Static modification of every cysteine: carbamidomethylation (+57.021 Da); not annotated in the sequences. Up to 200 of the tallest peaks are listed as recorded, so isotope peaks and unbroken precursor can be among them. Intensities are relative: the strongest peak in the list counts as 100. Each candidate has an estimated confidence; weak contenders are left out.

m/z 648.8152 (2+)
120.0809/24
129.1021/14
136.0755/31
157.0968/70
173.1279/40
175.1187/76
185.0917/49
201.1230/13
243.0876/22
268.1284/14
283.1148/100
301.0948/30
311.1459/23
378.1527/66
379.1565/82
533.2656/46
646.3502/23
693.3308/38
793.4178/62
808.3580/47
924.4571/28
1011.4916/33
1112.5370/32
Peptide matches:
  SPTSMFISVGDR (prob. 0.99)
Elemental formula: C55H89N15O19S | Error: -1.6 ppm | Bond coverage: 7 of 11 | Protein: Ig-like domain-containing protein (AABR07060872.1, A0A8I6AAY0) | Species: Rattus norvegicus | Neutral mass: 1295.616 Da | Cleavage: one end was not made by the enzyme | Residues whose order the peaks leave open: S1-P2, S8-D11
Identified fragments:
mz,ion
120.08,Imm-F
157.10,a2
173.13,internal IS-28
175.12,y1
185.09,b2
201.12,internal IS
268.13,b3-18
533.27,y5
646.35,y6
793.42,y7
924.46,y8
1011.49,y9
1112.54,y10

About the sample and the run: Source species: Rattus norvegicus. Recorded for this sample: method: nanoLC-MS/MS, data-dependent acquisition, label-free. Digested with trypsin.